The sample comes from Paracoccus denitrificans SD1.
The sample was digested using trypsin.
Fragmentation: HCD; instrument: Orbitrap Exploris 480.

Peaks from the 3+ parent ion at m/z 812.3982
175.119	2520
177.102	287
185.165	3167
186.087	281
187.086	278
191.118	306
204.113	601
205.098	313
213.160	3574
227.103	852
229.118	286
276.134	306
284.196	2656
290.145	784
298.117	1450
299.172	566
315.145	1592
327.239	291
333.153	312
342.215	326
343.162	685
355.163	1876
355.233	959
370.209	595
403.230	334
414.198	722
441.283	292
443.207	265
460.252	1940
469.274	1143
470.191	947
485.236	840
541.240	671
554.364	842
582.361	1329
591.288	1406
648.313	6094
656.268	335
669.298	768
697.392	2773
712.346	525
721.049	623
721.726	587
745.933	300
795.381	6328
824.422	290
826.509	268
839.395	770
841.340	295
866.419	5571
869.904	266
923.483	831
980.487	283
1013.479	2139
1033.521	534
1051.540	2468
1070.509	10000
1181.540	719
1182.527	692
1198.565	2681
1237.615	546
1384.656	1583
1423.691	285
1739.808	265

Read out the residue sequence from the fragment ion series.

At charge 3+, a precursor m/z of 812.3982 gives a neutral mass of 2434.173 Da.

y series (read from the C-terminus; start 19.018, water plus a proton):
y1 175.119: +156.101 = R
y2 290.145: +115.026 = D
y3 403.230: +113.085 = L/I
y4 460.252: +57.022 = G
y5 591.288: +131.036 = M
y6 648.313: +57.025 = G
y7 795.381: +147.068 = F
y8 866.419: +71.038 = A
y9 1013.479: +147.060 = F
y10 1070.509: +57.030 = G
y11 1198.565: +128.056 = Q
y12 1384.656: +186.091 = W
What remains between the final y ion and the whole peptide (MH+)? 1050.52 = a gap of unknown composition

b ions read from the N-terminal end; the starting point is a proton (1.007):
b2 213.160: +212.153 = possibly L/I + V (order not shown)
b3 284.196: +71.036 = A
b4 355.233: +71.037 = A
b ion 469.274: +114.041 = perhaps N, or G + G
b ion 582.361: +113.087 = L/I
b ion 697.392: +115.031 = D
b ion 923.483: +226.091 = possibly E + P (order not shown)
b ion 1051.540: +128.057 = Q
b ion 1237.615: +186.075 = W

Sequence with mass gaps: {212.153}AA{114.041}LD{226.091}QWQGFAFGMGLDR. Leu and Ile weigh the same, so both are written L.

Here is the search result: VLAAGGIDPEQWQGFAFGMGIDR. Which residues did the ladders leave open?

212.153 = VL (calculated 212.152)
114.041 = GG (calculated 114.043)
226.091 = PE (calculated 226.095)
Total: 2434.174 Da calculated, 2434.173 Da from the precursor.

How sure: 0.99
Ion assignments: y1 = 175.119 | y2 = 290.145 | y3 = 403.230 | y4 = 460.252 | y5 = 591.288 | y6 = 648.313 | y7 = 795.381 | y8 = 866.419 | y9 = 1013.479 | y10 = 1070.509 | y11 = 1198.565 | y12 = 1384.656 | y15^2 = 869.904 | b2 = 213.160 | b3 = 284.196 | b4 = 355.233 | b6 = 469.274 | b7 = 582.361 | b8 = 697.392 | b10 = 923.483 | b11 = 1051.540 | b12 = 1237.615 | y11-17 = 1181.540 | b11-18 = 1033.521 | a2 = 185.165 | a4 = 327.239 | a6 = 441.283 | a7 = 554.364 | GF-28 internal = 177.102 | QG internal = 186.087 | GF internal = 205.098 | PE internal = 227.103 | ID internal = 229.118 | GFA internal = 276.134 | AGGI internal = 299.172 | QW internal = 315.145 | QGF internal = 333.153 | GGID internal = 343.162 | PEQ internal = 355.163 | DPEQ internal = 470.191 | PEQW internal = 541.240 | PEQWQ internal = 669.298